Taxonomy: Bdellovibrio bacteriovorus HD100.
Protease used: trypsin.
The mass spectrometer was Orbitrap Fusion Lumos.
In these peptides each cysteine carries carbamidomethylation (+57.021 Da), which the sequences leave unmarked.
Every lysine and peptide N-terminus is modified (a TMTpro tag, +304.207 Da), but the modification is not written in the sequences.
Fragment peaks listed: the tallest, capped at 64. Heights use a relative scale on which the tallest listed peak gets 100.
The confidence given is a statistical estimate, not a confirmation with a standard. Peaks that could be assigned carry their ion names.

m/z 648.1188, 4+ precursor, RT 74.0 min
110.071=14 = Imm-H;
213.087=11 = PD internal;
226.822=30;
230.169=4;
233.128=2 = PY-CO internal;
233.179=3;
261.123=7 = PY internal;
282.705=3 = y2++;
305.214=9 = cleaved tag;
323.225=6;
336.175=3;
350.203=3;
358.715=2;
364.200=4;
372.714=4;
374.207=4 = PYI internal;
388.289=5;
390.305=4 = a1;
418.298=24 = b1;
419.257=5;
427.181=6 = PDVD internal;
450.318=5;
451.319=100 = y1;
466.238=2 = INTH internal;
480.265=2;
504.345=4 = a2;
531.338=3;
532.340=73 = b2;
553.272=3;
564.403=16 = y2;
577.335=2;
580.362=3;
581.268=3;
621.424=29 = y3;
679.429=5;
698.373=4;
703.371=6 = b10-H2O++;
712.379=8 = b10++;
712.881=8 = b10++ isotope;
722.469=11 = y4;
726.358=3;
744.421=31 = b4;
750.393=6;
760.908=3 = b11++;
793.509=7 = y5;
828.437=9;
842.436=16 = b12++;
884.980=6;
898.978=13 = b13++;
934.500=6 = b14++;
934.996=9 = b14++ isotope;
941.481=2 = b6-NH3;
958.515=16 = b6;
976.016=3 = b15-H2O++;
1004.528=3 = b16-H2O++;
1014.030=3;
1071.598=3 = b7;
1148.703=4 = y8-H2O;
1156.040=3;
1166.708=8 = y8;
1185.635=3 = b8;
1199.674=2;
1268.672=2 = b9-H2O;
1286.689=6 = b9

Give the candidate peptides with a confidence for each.
* LNPDVDINTHPYIATGLK: 0.99

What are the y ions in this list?
y1, y2, y3, y4, y5 and y8.

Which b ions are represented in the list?
b1, b2, b4, b6, b7, b8, b9, b10, b11, b12, b13 and b14.